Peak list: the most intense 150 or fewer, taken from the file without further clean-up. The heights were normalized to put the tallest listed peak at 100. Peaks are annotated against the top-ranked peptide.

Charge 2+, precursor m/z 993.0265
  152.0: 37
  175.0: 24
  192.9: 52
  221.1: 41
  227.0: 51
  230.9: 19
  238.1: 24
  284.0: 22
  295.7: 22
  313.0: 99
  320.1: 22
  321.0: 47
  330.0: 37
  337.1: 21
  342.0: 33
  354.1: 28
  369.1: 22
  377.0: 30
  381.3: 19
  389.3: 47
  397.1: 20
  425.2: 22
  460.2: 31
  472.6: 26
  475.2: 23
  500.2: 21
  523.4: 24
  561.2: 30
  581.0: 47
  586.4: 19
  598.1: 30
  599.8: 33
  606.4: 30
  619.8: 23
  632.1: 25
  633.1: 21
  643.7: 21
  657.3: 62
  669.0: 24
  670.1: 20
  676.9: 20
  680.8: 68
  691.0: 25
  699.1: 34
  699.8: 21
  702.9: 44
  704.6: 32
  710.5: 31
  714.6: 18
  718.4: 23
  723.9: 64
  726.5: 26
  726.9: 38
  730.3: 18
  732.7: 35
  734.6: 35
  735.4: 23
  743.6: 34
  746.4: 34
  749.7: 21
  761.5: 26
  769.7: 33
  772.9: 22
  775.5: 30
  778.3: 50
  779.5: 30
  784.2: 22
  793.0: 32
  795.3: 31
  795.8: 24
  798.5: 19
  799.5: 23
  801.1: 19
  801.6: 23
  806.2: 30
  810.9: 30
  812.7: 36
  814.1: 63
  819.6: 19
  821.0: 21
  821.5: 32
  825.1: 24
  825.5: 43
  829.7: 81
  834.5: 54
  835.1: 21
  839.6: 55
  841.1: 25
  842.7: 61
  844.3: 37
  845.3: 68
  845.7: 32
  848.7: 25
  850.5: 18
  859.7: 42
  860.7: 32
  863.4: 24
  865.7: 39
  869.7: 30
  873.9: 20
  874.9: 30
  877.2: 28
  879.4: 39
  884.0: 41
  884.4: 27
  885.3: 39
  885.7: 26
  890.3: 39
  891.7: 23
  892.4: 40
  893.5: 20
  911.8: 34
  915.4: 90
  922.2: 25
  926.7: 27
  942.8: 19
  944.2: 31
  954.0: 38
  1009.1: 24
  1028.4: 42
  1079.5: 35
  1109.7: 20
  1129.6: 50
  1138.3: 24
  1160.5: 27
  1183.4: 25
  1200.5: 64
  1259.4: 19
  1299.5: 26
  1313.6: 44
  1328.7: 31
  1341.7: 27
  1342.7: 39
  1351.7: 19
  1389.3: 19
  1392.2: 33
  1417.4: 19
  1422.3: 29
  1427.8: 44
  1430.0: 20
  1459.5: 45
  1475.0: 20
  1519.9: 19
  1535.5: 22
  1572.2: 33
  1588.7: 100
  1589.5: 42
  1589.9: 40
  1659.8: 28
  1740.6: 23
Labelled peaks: y1 +R 175.0; y8 844.3; y9 +A 915.4; y10 +L 1028.4; y11 +T 1129.6; y12 +A 1200.5; y13 +Q 1328.7; y14 2+ +Y 746.4; y15 +P 1588.7; y16 +A 1659.8; b4 397.1; b6 +PY 657.3; b13 1299.5; b14 +Q 1427.8; a4 369.1
ID: IDPAPYQATLASAQAALQR
Confidence: confident
Lower-ranked matches: none found
PTMs: none; Mass error: +0.3 ppm; Explained intensity: 14%; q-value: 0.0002; Source protein: Acriflavin resistance protein A (H16_A3729, Q0K5D6); Location: 97-115; Taxon: Cupriavidus necator; Neutral mass: 1984.038 Da; Order taken from the database: I1-P3, S12-A13, A15-Q18

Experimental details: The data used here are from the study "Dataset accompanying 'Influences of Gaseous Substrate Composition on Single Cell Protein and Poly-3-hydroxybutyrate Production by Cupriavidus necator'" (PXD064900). Biological source: Cupriavidus necator H16. Recorded for this sample: strain: H16 (ATCC 17699); material: cell pellet; medium: defined minimal medium DSM 55 modified. Proteolytic enzyme: trypsin. The data come from Orbitrap Fusion Lumos. Fragments were measured at unit resolution, so match them within 0.5 m/z.